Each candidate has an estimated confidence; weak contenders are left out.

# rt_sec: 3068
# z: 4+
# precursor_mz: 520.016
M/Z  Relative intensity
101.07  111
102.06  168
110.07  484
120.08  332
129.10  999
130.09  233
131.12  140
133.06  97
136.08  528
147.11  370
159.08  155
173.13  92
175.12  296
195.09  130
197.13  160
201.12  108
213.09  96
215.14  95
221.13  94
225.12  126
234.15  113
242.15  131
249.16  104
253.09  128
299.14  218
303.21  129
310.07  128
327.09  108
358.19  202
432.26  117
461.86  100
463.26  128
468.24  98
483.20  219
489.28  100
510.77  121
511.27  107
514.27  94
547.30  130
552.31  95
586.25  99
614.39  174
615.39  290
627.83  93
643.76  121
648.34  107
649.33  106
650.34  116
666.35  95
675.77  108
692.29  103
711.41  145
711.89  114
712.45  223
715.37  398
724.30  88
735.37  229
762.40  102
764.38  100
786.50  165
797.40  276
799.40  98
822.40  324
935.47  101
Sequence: LQQLKDETGELSSTDEKR
How sure: 90%
Alternative assignments: none in contention
Modified residues: none | Theoretical neutral mass: 2076.0335 Da | Bonds covered: 8 of 17 | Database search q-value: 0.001 | Protein match: Upf1 domain-containing protein (DPMN_112561, A0A9D4KFW3) | Residues: 558-575 | Measured neutral mass: 2076.035 Da | Order taken from the database: L1-Q2, Q3-E10, T14-D15
Peak annotations: [(175.12, "y1+"), (303.21, "y2+"), (432.26, "y3+"), (648.34, "y5+"), (735.37, "y6+"), (822.40, "y7+"), (935.47, "y8+"), (468.24, "y8++"), (242.15, "b2+"), (715.37, "b13++"), (225.12, "b2-NH3+"), (101.07, "Q immonium"), (102.06, "E immonium")]

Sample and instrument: The sample is from Dreissena rostriformis bugensis. The sample: material: digestive gland. Peptides were produced with trypsin as the protease. Analysis was carried out on Q Exactive HF-X.